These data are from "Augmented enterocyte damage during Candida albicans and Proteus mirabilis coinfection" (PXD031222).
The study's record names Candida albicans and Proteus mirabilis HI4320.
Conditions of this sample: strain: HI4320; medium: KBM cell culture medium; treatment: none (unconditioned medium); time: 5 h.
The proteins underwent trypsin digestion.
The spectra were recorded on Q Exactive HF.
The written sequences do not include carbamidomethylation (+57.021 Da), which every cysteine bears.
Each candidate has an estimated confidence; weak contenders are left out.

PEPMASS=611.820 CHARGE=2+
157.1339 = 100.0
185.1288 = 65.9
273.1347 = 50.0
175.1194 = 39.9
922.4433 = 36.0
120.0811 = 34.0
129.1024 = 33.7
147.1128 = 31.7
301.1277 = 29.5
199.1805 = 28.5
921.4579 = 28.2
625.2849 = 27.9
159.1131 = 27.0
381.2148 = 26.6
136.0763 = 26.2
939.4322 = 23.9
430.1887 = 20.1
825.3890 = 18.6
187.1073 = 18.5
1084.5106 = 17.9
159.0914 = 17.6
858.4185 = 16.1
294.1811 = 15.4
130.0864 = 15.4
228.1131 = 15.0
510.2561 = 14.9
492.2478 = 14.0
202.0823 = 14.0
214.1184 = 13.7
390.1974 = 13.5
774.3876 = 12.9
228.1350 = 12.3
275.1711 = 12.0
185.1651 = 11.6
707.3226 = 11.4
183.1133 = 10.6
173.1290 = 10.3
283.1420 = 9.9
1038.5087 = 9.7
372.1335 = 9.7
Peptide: ALVNSIDESFK - 99%
Modified residues: none
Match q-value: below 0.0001
Order not shown by the fragments: A1-L2, S5-I6
Fragment ions:
157.1339 = 100.0 = a2
185.1288 = 65.9 = b2
273.1347 = 50.0 = unknown
175.1194 = 39.9 = unknown
922.4433 = 36.0 = unknown
120.0811 = 34.0 = F immonium
129.1024 = 33.7 = y1-H2O
147.1128 = 31.7 = y1
301.1277 = 29.5 = unknown
199.1805 = 28.5 = unknown
921.4579 = 28.2 = unknown
625.2849 = 27.9 = y5
159.1131 = 27.0 = unknown
381.2148 = 26.6 = y3
136.0763 = 26.2 = unknown
939.4322 = 23.9 = y8
430.1887 = 20.1 = unknown
825.3890 = 18.6 = y7
187.1073 = 18.5 = unknown
1084.5106 = 17.9 = unknown
159.0914 = 17.6 = unknown
858.4185 = 16.1 = unknown
294.1811 = 15.4 = y2
130.0864 = 15.4 = y1-NH3
228.1131 = 15.0 = unknown
510.2561 = 14.9 = y4
492.2478 = 14.0 = y4-H2O
202.0823 = 14.0 = internal NS
214.1184 = 13.7 = internal VN
390.1974 = 13.5 = unknown
774.3876 = 12.9 = unknown
228.1350 = 12.3 = unknown
275.1711 = 12.0 = unknown
185.1651 = 11.6 = unknown
707.3226 = 11.4 = unknown
183.1133 = 10.6 = unknown
173.1290 = 10.3 = unknown
283.1420 = 9.9 = unknown
1038.5087 = 9.7 = y9
372.1335 = 9.7 = unknown